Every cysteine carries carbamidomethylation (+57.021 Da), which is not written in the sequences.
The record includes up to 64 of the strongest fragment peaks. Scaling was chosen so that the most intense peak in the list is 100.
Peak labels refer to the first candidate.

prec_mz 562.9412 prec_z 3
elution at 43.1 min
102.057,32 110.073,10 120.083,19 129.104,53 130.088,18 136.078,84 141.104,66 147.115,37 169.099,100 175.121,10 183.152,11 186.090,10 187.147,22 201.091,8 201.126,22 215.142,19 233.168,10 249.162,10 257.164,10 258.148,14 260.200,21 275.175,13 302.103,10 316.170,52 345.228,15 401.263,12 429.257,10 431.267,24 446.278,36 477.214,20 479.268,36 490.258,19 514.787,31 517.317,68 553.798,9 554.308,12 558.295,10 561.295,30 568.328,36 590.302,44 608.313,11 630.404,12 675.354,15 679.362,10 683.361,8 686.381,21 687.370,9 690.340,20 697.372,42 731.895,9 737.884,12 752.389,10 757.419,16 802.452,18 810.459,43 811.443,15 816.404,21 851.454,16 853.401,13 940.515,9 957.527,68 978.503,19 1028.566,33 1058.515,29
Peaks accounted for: 102.057 [a1]; 110.073 [Imm-H]; 129.104 [y1-H2O]; 130.088 [y1-NH3]; 136.078 [Imm-Y]; 147.115 [y1]; 215.142 [a2]; 260.200 [y2]; 302.103 [internal ADD]; 477.214 [b4-H2O]; 479.268 [internal IDHL]; 490.258 [y4]; 561.295 [y5]; 590.302 [b5-H2O]; 608.313 [b5]; 690.340 [y6]; 816.404 [b7-H2O]; 853.401 [y7]
Candidates:
* EIDHLPEYEADDLK - 99%
Mods: none | Cleavages seen: 7 of 13 | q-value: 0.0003 | Protein match: Glycoside hydrolase family 1 protein (RAK27_00820, A0AAW9JNN0) | Residues: 271-284 | Taxon: Carnobacterium maltaromaticum | Precursor neutral mass: 1685.802 Da | Residues the ladder does not order: E1-L5, P6-E7
Likely interfering peptide: KVSELEAEGDIATGIR [z=3] - 175.121 [y1]; 345.228 [y3]; 446.278 [y4]; 517.317 [y5]; 630.404 [y6]; 686.381 [b6]; 757.419 [b7]; 802.452 [y8]; 1058.515 [b10]

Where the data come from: Digestion of the proteins employed trypsin. The fragmentation method was HCD, and the measurements were made on Q Exactive HF-X.